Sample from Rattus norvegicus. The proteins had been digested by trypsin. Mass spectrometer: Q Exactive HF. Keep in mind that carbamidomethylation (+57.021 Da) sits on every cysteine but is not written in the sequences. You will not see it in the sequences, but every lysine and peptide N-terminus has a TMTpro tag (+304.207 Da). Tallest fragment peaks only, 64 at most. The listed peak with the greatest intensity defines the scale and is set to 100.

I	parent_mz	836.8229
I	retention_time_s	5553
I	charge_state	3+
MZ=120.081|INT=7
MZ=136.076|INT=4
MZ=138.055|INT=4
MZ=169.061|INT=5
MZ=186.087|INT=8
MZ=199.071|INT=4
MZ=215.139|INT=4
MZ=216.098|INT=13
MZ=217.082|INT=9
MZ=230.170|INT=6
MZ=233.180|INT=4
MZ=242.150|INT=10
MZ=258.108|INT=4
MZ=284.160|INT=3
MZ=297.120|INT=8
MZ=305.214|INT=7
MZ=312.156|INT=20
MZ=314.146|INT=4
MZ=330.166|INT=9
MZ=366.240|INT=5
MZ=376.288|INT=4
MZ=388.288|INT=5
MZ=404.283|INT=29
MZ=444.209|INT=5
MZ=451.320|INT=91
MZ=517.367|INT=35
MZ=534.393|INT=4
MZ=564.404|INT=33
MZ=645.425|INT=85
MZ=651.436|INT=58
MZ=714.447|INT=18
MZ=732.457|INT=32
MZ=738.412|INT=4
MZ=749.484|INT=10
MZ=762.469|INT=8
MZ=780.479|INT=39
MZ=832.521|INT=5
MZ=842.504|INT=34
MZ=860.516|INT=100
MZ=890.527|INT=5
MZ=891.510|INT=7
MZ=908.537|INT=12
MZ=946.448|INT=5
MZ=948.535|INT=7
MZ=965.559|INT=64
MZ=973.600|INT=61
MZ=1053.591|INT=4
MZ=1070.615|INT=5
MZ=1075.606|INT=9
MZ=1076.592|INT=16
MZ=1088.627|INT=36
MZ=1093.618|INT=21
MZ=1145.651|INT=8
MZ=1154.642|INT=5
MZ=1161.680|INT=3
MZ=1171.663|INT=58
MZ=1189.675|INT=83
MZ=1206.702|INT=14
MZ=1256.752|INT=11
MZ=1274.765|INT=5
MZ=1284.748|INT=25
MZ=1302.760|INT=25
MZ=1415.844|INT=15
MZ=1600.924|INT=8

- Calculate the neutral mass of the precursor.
  Neutral mass = 3 × (m/z − 1.00728) = 2507.447 Da.

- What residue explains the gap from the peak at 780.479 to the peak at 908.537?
  Taking the difference yields 128.058, in agreement with glutamine (Q), residue mass 128.059.

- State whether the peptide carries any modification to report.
  Negative.

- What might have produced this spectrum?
  VLQSQLDTLLQGQESIK
Posterior probability: 99%

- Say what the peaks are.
  186.087 [int QG], 199.071 [int DT-H2O], 215.139 [int TL], 216.098 [int QS], 217.082 [int DT], 242.150 [int LQ], 258.108 [int QE], 305.214 [cleaved tag], 312.156 [int LDT-H2O], 314.146 [int QGQ], 330.166 [int LDT], 376.288 [a1], 404.283 [b1], 444.209 [int SQLD], 451.320 [y1], 517.367 [b2], 564.404 [y2], 645.425 [b3], 651.436 [y3], 714.447 [b4-H2O], 732.457 [b4], 762.469 [y4-H2O], 780.479 [y4], 832.521 [a5], 842.504 [b5-H2O], 860.516 [b5], 890.527 [y5-H2O], 891.510 [y5-NH3], 908.537 [y5], 948.535 [y6-NH3], 965.559 [y6], 973.600 [b6], 1070.615 [b7-H2O], 1075.606 [y7-H2O], 1076.592 [y7-NH3], 1088.627 [b7], 1093.618 [y7], 1161.680 [a8], 1171.663 [b8-H2O], 1189.675 [b8], 1206.702 [y8], 1274.765 [a9], 1284.748 [b9-H2O], 1302.760 [b9], 1415.844 [b10], 1600.924 [b12]

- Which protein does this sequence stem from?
  Tripartite motif-containing protein 2 (Trim2, D3ZQG6), residues 236 to 252.

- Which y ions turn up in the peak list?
  y1, y2, y3, y4, y5, y6, y7 and y8.

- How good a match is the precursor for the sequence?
  We calculate m/z 836.8225, so the error is +0.5 ppm.